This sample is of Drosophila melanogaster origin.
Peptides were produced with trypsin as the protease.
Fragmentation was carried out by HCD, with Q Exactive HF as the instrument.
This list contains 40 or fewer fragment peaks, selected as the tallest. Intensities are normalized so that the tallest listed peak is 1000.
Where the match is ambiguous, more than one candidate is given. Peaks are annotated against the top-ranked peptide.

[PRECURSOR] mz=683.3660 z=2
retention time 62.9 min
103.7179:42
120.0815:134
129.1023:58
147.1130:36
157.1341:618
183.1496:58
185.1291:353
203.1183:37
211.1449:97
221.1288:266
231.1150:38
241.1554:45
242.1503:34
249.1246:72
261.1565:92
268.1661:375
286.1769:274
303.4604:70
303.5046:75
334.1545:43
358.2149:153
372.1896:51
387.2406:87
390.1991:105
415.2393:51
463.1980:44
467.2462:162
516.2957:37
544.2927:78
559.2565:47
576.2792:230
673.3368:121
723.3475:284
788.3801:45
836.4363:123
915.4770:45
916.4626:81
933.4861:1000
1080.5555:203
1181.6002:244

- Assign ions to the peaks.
  y1: 147.1130
y2: 261.1565
y3: 390.1991
y4: 576.2792
y5: 723.3475
y6: 836.4363
y7: 933.4861
y7 2+: 467.2462
y8: 1080.5555
y9: 1181.6002
b2: 185.1291
b3: 286.1769
y1-H2O: 129.1023
y3-H2O: 372.1896
y4-NH3: 559.2565
y7-H2O: 915.4770
y7-NH3: 916.4626
b3-H2O: 268.1661
b4-H2O: 415.2393
a2: 157.1341
PL-CO internal: 183.1496
PL internal: 211.1449
TF-CO internal: 221.1288
TF-H2O internal: 231.1150
TF internal: 249.1246
FW internal: 334.1545
FPL internal: 358.2149
FWE internal: 463.1980
PLFW internal: 544.2927
PLFWE internal: 673.3368
F immonium: 120.0815

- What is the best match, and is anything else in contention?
  AITFPLFWENK
Estimated probability: 99%

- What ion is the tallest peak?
  The ion y7 gives the peak at m/z 933.4861; it corresponds to the last 7 residues (PLFWENK), charge 1+.

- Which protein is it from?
  FI01423p (GstE3, A1ZB68), residues 113 to 123.